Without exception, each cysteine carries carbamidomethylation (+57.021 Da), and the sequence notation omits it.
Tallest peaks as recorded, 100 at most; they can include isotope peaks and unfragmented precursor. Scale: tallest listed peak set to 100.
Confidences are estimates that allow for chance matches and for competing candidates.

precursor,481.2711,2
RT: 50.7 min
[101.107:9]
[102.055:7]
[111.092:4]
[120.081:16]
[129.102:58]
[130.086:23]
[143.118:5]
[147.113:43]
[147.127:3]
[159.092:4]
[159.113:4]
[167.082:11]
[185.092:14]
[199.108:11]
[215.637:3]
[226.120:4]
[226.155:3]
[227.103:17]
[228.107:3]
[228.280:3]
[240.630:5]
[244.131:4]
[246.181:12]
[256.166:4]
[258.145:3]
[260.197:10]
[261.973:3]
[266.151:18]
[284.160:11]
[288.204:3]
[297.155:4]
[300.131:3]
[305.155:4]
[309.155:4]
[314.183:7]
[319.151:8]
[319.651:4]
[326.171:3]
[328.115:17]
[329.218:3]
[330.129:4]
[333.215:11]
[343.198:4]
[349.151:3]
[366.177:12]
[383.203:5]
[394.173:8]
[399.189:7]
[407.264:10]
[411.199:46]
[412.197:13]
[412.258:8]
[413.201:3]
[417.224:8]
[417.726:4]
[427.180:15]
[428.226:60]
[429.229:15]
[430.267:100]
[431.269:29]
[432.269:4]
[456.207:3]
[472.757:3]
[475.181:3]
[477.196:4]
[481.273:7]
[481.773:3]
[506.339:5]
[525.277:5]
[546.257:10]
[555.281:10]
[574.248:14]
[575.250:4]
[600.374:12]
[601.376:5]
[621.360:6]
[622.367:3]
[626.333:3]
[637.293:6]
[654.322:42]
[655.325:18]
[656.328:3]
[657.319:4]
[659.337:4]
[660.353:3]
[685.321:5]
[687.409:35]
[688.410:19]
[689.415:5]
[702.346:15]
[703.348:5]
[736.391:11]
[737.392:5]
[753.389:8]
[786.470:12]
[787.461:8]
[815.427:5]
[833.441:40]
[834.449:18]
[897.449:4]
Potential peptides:
* KPDDVFLK - 99%
Modified residues: none | Precursor error: -0.4 ppm | Intensity explained: 35% | Bonds covered: 7 of 7 | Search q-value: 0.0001 | Taxon: Bombyx mori | Neutral mass: 960.528 Da
Peak assignments: 101.11 [a1]; 120.08 [imm F]; 129.10 [y1-H2O]; 130.09 [y1-NH3]; 147.11 [y1]; 226.16 [b2]; 260.20 [y2]; 328.12 [PDD internal]; 330.13 [DDV internal]; 407.26 [y3]; 417.22 [y7²⁺]; 417.73 [y7²⁺ isotope]; 427.18 [PDDV internal]; 456.21 [b4]; 472.76 [parent-NH3²⁺]; 477.20 [DDVF internal]; 481.27 [parent²⁺]; 481.77 [parent²⁺ isotope]; 506.34 [y4]; 555.28 [b5]; 574.25 [PDDVF internal]; 575.25 [PDDVF internal isotope]; 621.36 [y5]; 622.37 [y5 isotope]; 685.32 [b6-NH3]; 702.35 [b6]; 703.35 [b6 isotope]; 736.39 [y6]; 737.39 [y6 isotope]; 815.43 [b7]; 833.44 [y7]; 834.45 [y7 isotope]
Looks chimeric with: KGQNPEVSGIPSVK (3+, m/z 480.60): 246.18 [y2]; 314.18 [b3]; 333.22 [y3]; 428.23 [b4]; 430.27 [y4]; 525.28 [b5]; 600.37 [y6]; 654.32 [b6]; 753.39 [b7]; 786.47 [y8]; 897.45 [b9]

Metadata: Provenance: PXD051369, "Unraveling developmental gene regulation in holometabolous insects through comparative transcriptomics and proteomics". The sample is from Bombyx mori. Conditions of this sample: material: whole animal; time: egg, freshly laid (white); stage: egg. The proteins were cleaved with trypsin. MS/MS on Orbitrap Exploris 480, fragmentation by HCD.